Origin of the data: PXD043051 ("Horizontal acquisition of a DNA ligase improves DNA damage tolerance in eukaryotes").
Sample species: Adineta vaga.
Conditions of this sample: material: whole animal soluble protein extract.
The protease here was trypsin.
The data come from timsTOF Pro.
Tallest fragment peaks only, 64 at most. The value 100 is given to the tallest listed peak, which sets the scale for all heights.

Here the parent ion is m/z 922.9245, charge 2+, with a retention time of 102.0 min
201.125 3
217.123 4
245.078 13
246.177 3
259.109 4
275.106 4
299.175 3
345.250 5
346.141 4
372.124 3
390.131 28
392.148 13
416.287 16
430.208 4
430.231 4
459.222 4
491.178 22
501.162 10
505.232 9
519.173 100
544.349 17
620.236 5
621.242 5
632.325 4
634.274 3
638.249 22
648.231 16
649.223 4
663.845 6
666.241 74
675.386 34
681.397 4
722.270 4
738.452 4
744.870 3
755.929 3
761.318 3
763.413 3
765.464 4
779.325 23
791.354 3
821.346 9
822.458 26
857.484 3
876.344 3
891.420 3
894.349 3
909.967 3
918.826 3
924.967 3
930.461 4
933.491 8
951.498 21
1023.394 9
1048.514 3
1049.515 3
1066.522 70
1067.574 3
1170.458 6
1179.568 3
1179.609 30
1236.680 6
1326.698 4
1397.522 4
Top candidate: [Glu->pyro-Glu]-EYDEFIDEFMQAVVK (prob. 0.75)
Precursor neutral mass: 1843.834 Da
Ions assigned: 245.078 internal DE, 246.177 y2, 275.106 b2, 345.250 y3, 372.124 b3-H2O, 390.131 b3, 392.148 internal DEF, 416.287 y4, 491.178 a4, 501.162 b4-H2O, 505.232 internal DEFI, 519.173 b4, 544.349 y5, 638.249 a5, 648.231 b5-H2O, 663.845 y11++, 666.241 b5, 675.386 y6, 761.318 b6-H2O, 779.325 b6, 822.458 y7, 876.344 b7-H2O, 894.349 b7, 933.491 y8-H2O, 951.498 y8, 1023.394 b8, 1048.514 y9-H2O, 1049.515 y9-H2O isotope, 1066.522 y9, 1170.458 b9, 1179.609 y10